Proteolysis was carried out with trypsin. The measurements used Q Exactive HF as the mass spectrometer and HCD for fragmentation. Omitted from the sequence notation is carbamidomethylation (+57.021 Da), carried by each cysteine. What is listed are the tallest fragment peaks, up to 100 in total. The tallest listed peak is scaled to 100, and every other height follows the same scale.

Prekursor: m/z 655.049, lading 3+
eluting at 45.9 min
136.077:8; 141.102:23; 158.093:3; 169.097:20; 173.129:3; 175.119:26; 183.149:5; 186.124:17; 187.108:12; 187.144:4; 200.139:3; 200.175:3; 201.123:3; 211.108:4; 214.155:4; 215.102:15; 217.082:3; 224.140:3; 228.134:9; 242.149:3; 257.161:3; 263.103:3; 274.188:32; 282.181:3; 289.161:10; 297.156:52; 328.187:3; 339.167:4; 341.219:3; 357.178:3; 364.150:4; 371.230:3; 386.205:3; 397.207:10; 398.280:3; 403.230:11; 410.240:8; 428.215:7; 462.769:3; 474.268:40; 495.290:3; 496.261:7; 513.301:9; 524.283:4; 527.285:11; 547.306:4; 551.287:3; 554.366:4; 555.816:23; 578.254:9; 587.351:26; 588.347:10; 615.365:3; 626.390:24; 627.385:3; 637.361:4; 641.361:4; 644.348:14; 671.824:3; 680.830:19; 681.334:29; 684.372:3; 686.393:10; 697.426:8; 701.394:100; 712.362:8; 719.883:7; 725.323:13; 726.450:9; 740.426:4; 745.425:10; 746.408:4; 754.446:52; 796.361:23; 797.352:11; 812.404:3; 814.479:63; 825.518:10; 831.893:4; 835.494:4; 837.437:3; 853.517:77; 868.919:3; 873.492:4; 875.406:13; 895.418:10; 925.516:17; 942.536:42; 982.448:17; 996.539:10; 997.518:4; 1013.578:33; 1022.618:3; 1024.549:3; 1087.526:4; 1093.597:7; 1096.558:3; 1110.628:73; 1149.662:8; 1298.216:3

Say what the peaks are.
175.119 is y1 | 274.188 is y2 | 403.230 is y3 | 474.268 is y4 | 587.351 is y5 | 701.394 is y6 | 814.479 is y7 | 942.536 is y8 | 1013.578 is y9 | 1110.628 is y10 | 555.816 is y10^2 | 398.280 is b4 | 513.301 is b5 | 626.390 is b6 | 697.426 is b7 | 754.446 is b8 | 853.517 is b9 | 1149.662 is b12 | 158.093 is y1-NH3 | 257.161 is y2-NH3 | 386.205 is y3-NH3 | 684.372 is y6-NH3 | 925.516 is y8-NH3 | 462.769 is y8-H2O^2 | 996.539 is y9-NH3 | 1093.597 is y10-NH3 | 547.306 is y10-NH3^2 | 495.290 is b5-H2O | 200.175 is a2 | 726.450 is a8 | 825.518 is a9 | 141.102 is internal-PA-CO | 169.097 is internal-PA | 200.139 is internal-IN-CO | 214.155 is internal-QI-CO | 228.134 is internal-IN | 242.149 is internal-QI | 297.156 is internal-PAQ | 341.219 is internal-INI | 357.178 is internal-N(deam)IAG | 410.240 is internal-PAQI | 428.215 is internal-NIAE | 524.283 is internal-PAQIN

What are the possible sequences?
KVVAN(deam)IAGVPAQINIAEVR
Certainty: good

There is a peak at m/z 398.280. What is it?
The ion b4 accounts for m/z 398.280: the first 4 residues (KVVA), charge 1+.

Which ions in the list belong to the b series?
b4, b5, b6, b7, b8, b9 and b12.

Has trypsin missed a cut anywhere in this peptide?
Cleavage did not occur after K1; the total is 1.

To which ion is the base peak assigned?
The ion y6 gives the peak at m/z 701.394; it corresponds to the last 6 residues (NIAEVR), charge 1+.